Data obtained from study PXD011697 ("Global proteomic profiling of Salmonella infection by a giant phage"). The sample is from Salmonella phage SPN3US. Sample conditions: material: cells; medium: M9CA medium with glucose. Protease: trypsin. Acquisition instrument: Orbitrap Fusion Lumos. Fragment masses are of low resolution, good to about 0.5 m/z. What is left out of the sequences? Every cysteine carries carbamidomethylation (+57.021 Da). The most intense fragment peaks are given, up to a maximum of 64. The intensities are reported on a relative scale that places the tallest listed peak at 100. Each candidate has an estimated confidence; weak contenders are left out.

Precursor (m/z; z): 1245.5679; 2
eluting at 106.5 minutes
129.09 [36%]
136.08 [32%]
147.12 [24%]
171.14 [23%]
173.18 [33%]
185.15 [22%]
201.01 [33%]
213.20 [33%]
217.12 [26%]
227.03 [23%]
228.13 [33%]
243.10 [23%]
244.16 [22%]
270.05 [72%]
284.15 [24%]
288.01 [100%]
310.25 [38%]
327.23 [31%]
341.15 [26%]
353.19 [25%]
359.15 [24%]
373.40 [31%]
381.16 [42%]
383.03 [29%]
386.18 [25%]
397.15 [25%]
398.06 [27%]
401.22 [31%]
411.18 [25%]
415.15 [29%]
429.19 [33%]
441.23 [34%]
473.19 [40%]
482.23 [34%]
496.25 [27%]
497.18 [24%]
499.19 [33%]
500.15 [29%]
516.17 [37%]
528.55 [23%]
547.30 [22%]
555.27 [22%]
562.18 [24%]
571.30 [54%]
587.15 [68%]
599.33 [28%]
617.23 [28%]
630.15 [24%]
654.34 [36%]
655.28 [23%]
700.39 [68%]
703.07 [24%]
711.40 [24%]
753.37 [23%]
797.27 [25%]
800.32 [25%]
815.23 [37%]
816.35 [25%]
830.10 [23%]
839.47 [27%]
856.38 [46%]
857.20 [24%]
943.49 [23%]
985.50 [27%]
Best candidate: (+42.01)-MNIDTDTQWATWEGVLNYYK
Reliability: strong, 85%
Runners-up: nothing close
Elemental formula: C113H160N26O36S
Monoisotopic mass: 2489.1209 Da
Precursor mass error: +0.1 ppm
Share of listed intensity explained: 42%
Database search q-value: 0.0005
Precursor neutral mass: 2489.121 Da
Annotation:
| m/z | ion |
|---|---|
| 147.12 | y_1 +K |
| 310.25 | y_2 +Y |
| 473.19 | y_3 +Y |
| 587.15 | y_4 +N |
| 700.39 | y_5 +L |
| 856.38 | y_7 +GV |
| 985.50 | y_8 +E |
| 288.01 | b_2 +(+42.01)-MN |
| 401.22 | b_3 +I |
| 516.17 | b_4 +D |
| 617.23 | b_5 +T |
| 129.09 | y_1-H2O |
| 839.47 | y_7-NH3 |
| 270.05 | b_2-H2O |
| 383.03 | b_3-H2O |
| 499.19 | b_4-NH3 |
| 599.33 | b_5-H2O |
| 815.23 | b_7-H2O |
| 943.49 | b_8-H2O |
| 136.08 | Y immonium |
| 857.20 | y_7 13C |